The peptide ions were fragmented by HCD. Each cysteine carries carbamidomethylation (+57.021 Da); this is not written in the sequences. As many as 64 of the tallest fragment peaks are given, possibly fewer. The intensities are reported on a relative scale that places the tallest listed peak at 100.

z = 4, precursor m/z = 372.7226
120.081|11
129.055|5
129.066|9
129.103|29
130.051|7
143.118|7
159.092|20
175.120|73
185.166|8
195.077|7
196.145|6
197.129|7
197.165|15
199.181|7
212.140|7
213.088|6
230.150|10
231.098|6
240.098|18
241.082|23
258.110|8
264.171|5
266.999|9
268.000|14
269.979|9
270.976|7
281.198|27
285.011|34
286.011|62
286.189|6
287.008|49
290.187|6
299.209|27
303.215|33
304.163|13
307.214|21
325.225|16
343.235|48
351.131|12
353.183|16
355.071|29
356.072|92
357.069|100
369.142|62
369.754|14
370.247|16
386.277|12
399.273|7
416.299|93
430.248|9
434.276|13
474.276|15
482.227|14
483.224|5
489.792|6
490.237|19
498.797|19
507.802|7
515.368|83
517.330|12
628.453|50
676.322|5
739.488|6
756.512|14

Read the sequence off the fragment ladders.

Charge 4+ and m/z 372.7226 put the neutral mass of the precursor at 1486.861 Da.

y series | from C-terminus | start H2O + H+ (19.018):
y1 175.120: +156.102 = R
y2 303.215: +128.095 = K
y3 416.299: +113.084 = L/I
y4 515.368: +99.069 = V
y5 628.453: +113.085 = L/I
y6 756.512: +128.059 = Q
Subtracting the last y ion from MH+: 731.36 = unidentified residues

b series, N-terminal end first, starting from the mass of a proton (1.007):
b2 230.150: +229.143 = a gap that could be K + T
b3 343.235: +113.085 = L/I
b4 474.276: +131.041 = M

Joining the ladders at b 474.276 and y 756.512: 258.09 = a mass that would fit E + E

Together the steps give [gap 229.143]LM[gap 258.09]QLVLKR, with each open stretch written as its mass. L = Leu or Ile.

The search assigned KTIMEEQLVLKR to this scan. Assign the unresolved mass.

- KT: calculated 229.143, observed 229.143
- EE: calculated 258.085, observed 258.09
Total: 1486.854 Da calculated, 1486.861 Da from the precursor.

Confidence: 0.99
Assignments: 175.120 y1 | 303.215 y2 | 416.299 y3 | 515.368 y4 | 628.453 y5 | 756.512 y6 | 507.802 y8^2+ | 230.150 b2 | 343.235 b3 | 474.276 b4 | 286.189 y2-NH3 | 399.273 y3-NH3 | 739.488 y6-NH3 | 370.247 y6-NH3^2+ | 434.276 y7-H2O^2+ | 498.797 y8-H2O^2+ | 212.140 b2-H2O | 325.225 b3-H2O